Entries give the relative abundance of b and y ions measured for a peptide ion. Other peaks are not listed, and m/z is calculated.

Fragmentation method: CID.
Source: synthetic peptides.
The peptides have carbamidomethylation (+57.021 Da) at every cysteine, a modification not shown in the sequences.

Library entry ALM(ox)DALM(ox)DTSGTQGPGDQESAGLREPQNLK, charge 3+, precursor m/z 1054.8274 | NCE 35
332.164	1	b3
442.751	2	y7(2+)
447.191	4	b4
499.293	2	y8(2+)
518.228	7	b5
527.804	11	y9(2+)
563.322	4	y10(2+)
599.351	7	y5
606.838	19	y11(2+)
631.312	10	b6
671.360	7	y12(2+)
728.394	6	y6
735.389	19	y13(2+)
778.347	8	b7
792.902	6	y14(2+)
821.413	4	y15(2+)
869.940	20	y16(2+)
884.495	5	y7
893.374	10	b8
898.450	100	y17(2+)
962.480	26	y18(2+)
994.422	39	b9
997.579	4	y8
1013.003	25	y19(2+)
1041.514	28	y20(2+)
1081.454	5	b10
1085.030	39	y21(2+)
1125.637	1	y10
1135.554	35	y22(2+)
1138.475	2	b11
1193.068	18	y23(2+)
1212.670	3	y11
1218.044	2	b24(2+)
1239.523	6	b12
1266.585	64	y24(2+)
1282.566	8	b25(2+)
1323.127	49	y25(2+)
1331.092	1	b26(2+)
1341.712	4	y12
1358.646	3	y26(2+)
1367.582	11	b13
1395.121	2	b27(2+)
1416.159	32	y27(2+)
1424.603	7	b14
1469.771	5	y13
1489.677	6	y28(2+)
1508.685	7	b29(2+)
1693.704	3	b17
1738.872	1	y16
1950.806	2	b19

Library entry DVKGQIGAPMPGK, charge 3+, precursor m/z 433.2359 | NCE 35
215.103	5	b2
265.144	56	y5(2+)
300.662	5	y6(2+)
301.187	12	y3
321.184	6	b6(2+)
329.173	9	y7(2+)
343.198	5	b3
349.695	25	b7(2+)
385.214	67	b8(2+)
385.715	26	y8(2+)
400.219	2	b4
478.255	1	y10(2+)
499.260	5	b10(2+)
528.278	16	b5
529.280	100	y5
542.303	16	y11(2+)
547.787	1	b11(2+)
576.298	2	b12(2+)
591.837	1	y12(2+)
600.317	11	y6
641.362	10	b6
657.339	18	y7
698.383	10	b7
769.420	18	b8
770.423	6	y8

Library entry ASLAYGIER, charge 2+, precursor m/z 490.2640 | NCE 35
159.076	3	b2
175.119	3	y1
272.160	17	b3
304.162	12	y2
343.198	39	b4
354.687	1	y6(2+)
411.229	58	y7(2+)
417.246	22	y3
454.745	8	y8(2+)
474.267	69	y4
506.261	23	b5
563.282	5	b6
637.330	100	y5
676.366	7	b7
708.367	54	y6
805.409	4	b8
821.452	20	y7

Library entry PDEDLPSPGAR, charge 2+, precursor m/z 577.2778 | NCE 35
175.119	2	y1
213.087	7	b2
244.135	1	y5(2+)
342.130	12	b3
400.230	13	y4
457.157	22	b4
487.262	7	y5
528.751	2	y10(2+)
570.241	31	b5
584.315	100	y6
667.293	3	b6
697.399	19	y7
754.325	4	b7
812.426	10	y8
941.469	11	y9
1056.496	5	y10

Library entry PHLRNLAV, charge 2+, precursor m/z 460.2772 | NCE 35
189.123	2	y2
235.119	21	b2
309.677	2	b5(2+)
348.203	2	b3
366.219	28	b6(2+)
401.738	100	b7(2+)
411.751	33	y7(2+)
504.304	2	b4
572.352	8	y5
618.347	1	b5
685.436	26	y6
731.431	5	b6
802.468	5	b7
822.494	2	y7

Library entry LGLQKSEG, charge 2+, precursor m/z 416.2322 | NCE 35
171.113	31	b2
205.082	2	y2
284.197	31	b3
292.114	8	y3
331.179	60	y6(2+)
359.690	4	y7(2+)
378.716	100	b7(2+)
540.350	14	b5
548.267	62	y5
627.382	7	b6
661.352	47	y6
718.373	97	y7
756.425	4	b7

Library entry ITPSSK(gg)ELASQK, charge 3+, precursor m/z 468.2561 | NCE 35
215.139	9	b2
433.241	2	y4
546.325	1	y5
594.815	100	y10(2+)
645.338	2	y11(2+)

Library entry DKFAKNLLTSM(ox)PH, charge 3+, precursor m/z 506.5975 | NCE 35
156.077	3	y1
200.586	3	y3(2+)
244.129	10	b2
253.130	10	y2
294.626	5	y5(2+)
351.168	3	y6(2+)
352.690	2	b6(2+)
391.198	8	b3
400.165	10	y3
409.232	8	b7(2+)
462.235	46	b4
464.731	2	y8(2+)
465.774	32	b8(2+)
487.197	33	y4
528.779	7	y9(2+)
564.298	23	y10(2+)
588.245	100	y5
590.330	11	b5
633.332	3	b11(2+)
637.832	61	y11(2+)
681.858	3	b12(2+)
701.329	20	y6
701.879	6	y12(2+)
704.373	2	b6
814.413	2	y7
817.457	5	b7
928.456	3	y8
930.541	3	b8

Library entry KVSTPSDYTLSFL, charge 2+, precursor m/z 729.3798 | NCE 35
228.171	2	b2
279.170	38	y2
300.671	2	b6(2+)
315.203	6	b3
366.202	23	y3
416.250	47	b4
479.286	11	y4
546.782	6	b10(2+)
580.334	38	y5
590.298	21	b11(2+)
600.335	6	b6
663.832	58	b12(2+)
715.362	19	b7
743.397	8	y6
858.424	2	y7
878.425	38	b8
979.473	30	b9
1042.509	74	y9
1092.557	100	b10
1143.557	15	y10
1179.589	89	b11
1230.589	8	y11
1326.658	6	b12

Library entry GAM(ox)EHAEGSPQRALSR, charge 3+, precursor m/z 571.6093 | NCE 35
414.246	2	y7(2+)
457.762	1	y8(2+)
486.273	15	y9(2+)
542.203	3	b5
550.794	100	y10(2+)
586.313	17	y11(2+)
613.240	2	b6
654.842	21	y12(2+)
719.363	14	y13(2+)
742.282	3	b7
792.881	4	y14(2+)